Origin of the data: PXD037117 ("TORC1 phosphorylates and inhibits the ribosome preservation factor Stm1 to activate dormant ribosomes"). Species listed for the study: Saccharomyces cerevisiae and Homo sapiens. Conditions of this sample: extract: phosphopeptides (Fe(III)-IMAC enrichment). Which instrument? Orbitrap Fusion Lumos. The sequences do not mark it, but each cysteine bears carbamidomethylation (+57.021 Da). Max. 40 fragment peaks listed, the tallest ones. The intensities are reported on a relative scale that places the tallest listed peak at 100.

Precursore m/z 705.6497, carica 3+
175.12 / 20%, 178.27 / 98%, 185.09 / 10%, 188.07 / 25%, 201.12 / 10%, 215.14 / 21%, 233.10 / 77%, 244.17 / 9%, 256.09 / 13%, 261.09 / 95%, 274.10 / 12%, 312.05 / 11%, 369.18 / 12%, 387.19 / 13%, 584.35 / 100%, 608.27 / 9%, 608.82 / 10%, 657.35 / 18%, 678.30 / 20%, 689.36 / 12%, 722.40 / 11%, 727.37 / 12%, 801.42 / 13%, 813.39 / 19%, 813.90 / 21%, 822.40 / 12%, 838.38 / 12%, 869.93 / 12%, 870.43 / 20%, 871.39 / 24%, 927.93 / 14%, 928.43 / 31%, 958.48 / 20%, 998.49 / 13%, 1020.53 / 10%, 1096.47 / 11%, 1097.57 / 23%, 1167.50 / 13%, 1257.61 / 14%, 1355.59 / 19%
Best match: unidentified